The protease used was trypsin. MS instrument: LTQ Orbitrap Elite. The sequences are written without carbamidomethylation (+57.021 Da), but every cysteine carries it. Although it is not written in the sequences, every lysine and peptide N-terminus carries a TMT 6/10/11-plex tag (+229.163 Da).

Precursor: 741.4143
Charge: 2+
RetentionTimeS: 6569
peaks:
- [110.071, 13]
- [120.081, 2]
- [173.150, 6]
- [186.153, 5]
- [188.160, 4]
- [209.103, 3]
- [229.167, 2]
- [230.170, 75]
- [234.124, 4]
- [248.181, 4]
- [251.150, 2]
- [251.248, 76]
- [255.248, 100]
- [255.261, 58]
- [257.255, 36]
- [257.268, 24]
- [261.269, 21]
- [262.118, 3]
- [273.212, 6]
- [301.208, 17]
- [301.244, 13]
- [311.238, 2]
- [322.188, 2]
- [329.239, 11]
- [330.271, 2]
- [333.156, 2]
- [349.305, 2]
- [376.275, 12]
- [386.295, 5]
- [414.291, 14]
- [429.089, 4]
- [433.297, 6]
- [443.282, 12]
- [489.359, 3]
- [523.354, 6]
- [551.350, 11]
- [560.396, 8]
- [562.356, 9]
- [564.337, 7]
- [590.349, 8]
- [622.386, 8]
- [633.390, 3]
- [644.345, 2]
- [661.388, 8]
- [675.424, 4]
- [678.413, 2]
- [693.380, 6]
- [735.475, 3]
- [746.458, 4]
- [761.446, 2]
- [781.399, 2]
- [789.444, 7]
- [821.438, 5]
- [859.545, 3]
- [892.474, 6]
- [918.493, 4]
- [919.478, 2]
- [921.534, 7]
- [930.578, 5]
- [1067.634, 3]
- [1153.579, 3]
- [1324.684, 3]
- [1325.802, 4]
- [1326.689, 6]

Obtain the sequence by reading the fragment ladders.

Neutral precursor mass: 1480.814 Da, from m/z 741.4143 at charge 2+.

y ladder, starting at 19.018 for water plus a proton, read from the C-terminus:
y1 376.275: +357.257 = K(+229.16)
y2 433.297: +57.022 = G
y3 564.337: +131.040 = M
y4 693.380: +129.043 = E
y5 821.438: +128.058 = Q
y6 892.474: +71.036 = A
y8 1153.579: +261.105 = tentatively F + N, order unknown
Gap between the last y ion and the whole peptide (MH+): 328.24 = V with the terminal +229.16

b ions: N-terminus first, starting mass one proton (1.007):
b1 329.239: +328.232 = V with the terminal +229.16
b2 443.282: +114.043 = N
b3 590.349: +147.067 = F
b4 661.388: +71.039 = A
b5 789.444: +128.056 = Q
b6 918.493: +129.049 = E
Remaining mass between the last b ion and MH+ - H2O: 545.32 = a stretch that the mass alone does not identify

Match: VNFAQEMGK, calculated mass 1480.811 Da.

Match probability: 99%
Identified fragments: y1+ 376.28 | y2+ 433.30 | y3+ 564.34 | y4+ 693.38 | y5+ 821.44 | y6+ 892.47 | y8+ 1153.58 | b1+ 329.24 | b2+ 443.28 | b3+ 590.35 | b4+ 661.39 | b5+ 789.44 | b6+ 918.49 | a1+ 301.24 | a3+ 562.36 | a4+ 633.39 | a5+ 761.45 | immonium F 120.08 | cleaved tag 230.17
Probably co-isolated: ALHALADALK, 2+, precursor 740.97. Ions: b2+ 414.29 | y2+ 489.36 | b3+ 551.35 | y3+ 560.40 | b4+ 622.39 | y4+ 675.42 | b5+ 735.48 | y5+ 746.46 | y6+ 859.55 | b7+ 921.53 | y7+ 930.58 | y8+ 1067.63